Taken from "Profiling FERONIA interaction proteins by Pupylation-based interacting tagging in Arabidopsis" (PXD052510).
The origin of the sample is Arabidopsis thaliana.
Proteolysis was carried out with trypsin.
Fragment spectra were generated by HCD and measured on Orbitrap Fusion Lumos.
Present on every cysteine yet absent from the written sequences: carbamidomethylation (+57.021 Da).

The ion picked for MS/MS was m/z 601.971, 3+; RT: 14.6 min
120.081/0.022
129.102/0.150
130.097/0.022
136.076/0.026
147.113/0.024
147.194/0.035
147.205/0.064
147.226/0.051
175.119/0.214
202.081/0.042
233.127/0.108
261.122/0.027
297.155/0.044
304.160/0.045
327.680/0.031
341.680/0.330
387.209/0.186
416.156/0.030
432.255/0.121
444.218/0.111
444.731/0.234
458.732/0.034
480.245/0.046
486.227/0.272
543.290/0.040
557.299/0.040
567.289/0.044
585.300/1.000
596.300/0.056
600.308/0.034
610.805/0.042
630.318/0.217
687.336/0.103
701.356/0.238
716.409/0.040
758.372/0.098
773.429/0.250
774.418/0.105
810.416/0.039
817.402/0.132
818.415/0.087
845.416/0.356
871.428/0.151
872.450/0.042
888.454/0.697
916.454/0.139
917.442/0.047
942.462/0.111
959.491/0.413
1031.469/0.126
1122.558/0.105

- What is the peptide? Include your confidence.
  AREEVPYAN[+0.9840]GNGLKER (confident, 98%)

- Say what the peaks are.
  b5+	585.300
y8+	888.454
y9+	959.491
b7+	845.416
b6++	341.680
b4+	486.227
y7+	773.429
y8++	444.731
y1+	175.119
y7++	387.209
y8-NH3+	871.428
b8+	916.454
b9+	1031.469
y3+	432.255
y9-NH3+	942.462
int PY-CO	233.127
y10+	1122.558
prec-NH3+++	596.300
y9++	480.245
y2+	304.160
b5-H2O+	567.289
y6+	716.409
b8++	458.732
int PY	261.122
imm Y	136.076

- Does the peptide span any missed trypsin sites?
  After R2 and K14; 2 in total.

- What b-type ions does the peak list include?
  b4, b5, b6, b7, b8 and b9.